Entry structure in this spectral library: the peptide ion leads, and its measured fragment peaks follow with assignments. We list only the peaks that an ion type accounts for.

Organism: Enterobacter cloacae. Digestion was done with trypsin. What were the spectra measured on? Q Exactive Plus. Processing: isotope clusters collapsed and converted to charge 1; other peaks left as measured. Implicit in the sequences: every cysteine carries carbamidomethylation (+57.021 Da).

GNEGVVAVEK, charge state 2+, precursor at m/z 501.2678
	72.082  691 immonium V
	84.045  190 immonium E-18
	84.082  531 immonium K-17
	102.056  265 immonium E
	129.103  462 y1-18
	130.086  183 y1-17
	143.118  139 int(VA-28)
	147.113  322 y1
	155.046  457 b2-17
	171.113  164 int(VA)
	172.072  822 b2
	187.073  69 int(EG)
	256.166  84 int(GVV)
	258.146  308 y2-18
	270.182  94 int(VVA)
	276.157  458 y2
	284.089  314 b3-17
	301.115  108 b3
	327.204  257 int(GVVA)
	341.110  562 b4-17
	399.223  80 int(VAVE)
	440.178  93 b5-17
	446.263  593 y4
	545.331  1000 y5
	644.396  227 y6
	701.422  770 y7
	830.467  311 y8
Match probability: 0.99